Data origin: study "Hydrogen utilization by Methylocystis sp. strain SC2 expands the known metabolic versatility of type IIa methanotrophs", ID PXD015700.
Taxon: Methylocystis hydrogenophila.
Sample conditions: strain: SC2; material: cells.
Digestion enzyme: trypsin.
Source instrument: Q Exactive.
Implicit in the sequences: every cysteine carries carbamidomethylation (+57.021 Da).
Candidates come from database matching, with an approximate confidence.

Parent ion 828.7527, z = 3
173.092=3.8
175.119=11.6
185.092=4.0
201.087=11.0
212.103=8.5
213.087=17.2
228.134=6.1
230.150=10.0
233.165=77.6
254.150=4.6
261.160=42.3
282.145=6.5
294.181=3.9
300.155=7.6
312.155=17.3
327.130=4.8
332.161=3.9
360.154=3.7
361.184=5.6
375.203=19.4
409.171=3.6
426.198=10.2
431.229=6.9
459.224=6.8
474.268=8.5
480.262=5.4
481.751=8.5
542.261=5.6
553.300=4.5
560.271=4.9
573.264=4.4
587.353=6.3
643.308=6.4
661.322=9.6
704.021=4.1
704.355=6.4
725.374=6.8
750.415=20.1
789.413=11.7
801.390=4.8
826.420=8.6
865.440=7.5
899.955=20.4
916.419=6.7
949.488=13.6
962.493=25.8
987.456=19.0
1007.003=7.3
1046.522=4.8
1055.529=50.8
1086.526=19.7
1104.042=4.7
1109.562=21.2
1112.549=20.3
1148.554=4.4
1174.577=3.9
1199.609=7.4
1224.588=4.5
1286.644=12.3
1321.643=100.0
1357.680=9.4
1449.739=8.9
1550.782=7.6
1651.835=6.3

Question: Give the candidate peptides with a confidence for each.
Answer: {"FLNPDVFTTKPDFPDYLLADR": 0.99}

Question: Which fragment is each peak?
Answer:
175.119,y1
185.092,internal PD-CO
212.103,internal NP
213.087,internal PD
228.134,internal LN
230.150,internal TK
233.165,a2
261.160,b2
294.181,y5²⁺
300.155,internal LAD
312.155,internal PDV
327.130,internal NPD
360.154,internal PDF
361.184,y3
375.203,b3
426.198,internal NPDV
459.224,internal PDVF
474.268,y4
481.751,y8²⁺
560.271,internal PDVFT
587.353,y5
661.322,y11²⁺
704.021,y18³⁺
704.355,y18³⁺ M+1
725.374,y12²⁺
750.415,y6
826.420,y14²⁺
865.440,y7
899.955,y15²⁺
949.488,y16²⁺
962.493,y8
1007.003,y17²⁺
1046.522,y18-H2O²⁺
1055.529,y18²⁺
1104.042,y19-NH3²⁺
1109.562,y9
1112.549,y19²⁺
1224.588,y10
1321.643,y11
1357.680,b12-H2O
1449.739,y12
1550.782,y13
1651.835,y14